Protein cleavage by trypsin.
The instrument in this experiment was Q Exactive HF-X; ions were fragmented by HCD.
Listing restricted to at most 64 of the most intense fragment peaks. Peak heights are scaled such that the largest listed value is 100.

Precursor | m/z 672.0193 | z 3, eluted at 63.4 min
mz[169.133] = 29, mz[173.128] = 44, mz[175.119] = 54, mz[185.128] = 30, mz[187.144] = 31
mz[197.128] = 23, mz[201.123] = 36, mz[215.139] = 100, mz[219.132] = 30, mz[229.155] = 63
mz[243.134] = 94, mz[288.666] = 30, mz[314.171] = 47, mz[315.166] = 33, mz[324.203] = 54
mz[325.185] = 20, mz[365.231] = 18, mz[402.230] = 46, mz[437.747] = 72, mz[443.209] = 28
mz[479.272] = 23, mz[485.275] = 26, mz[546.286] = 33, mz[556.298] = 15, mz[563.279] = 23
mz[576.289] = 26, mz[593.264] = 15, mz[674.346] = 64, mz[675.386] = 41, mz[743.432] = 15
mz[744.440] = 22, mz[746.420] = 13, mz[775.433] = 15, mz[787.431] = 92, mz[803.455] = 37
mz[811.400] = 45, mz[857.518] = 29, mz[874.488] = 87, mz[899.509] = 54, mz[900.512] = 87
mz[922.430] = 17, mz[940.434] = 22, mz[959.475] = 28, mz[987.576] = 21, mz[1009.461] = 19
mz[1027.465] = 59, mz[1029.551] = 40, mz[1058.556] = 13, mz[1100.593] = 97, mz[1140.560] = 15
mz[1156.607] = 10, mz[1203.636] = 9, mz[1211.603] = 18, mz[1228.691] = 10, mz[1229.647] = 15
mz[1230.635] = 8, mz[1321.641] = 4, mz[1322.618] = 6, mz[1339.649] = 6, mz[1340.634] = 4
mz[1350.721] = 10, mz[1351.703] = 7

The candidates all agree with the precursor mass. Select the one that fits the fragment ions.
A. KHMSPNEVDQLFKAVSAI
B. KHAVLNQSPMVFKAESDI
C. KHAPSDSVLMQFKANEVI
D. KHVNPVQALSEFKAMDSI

D fits best. b and y ions matched: 0 for A, 0 for B, 0 for C and 19 for D.

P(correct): 99%
Identified fragments: y2-H2O at 201.123, y2 at 219.132, b5^2+ at 288.666, int(PVQ) at 325.185, b3 at 365.231, b7^2+ at 402.230, b8^2+ at 437.747, b4 at 479.272, b6 at 675.386, b14^2+ at 775.433, b7 at 803.455, y7 at 811.400, b8 at 874.488, y8-H2O at 922.430, y8 at 940.434, b9 at 987.576, y9-H2O at 1009.461, y9 at 1027.465, y10 at 1140.560, b11 at 1203.636, y11 at 1211.603, y12-H2O at 1321.641, y12-NH3 at 1322.618, y12 at 1339.649, b12 at 1350.721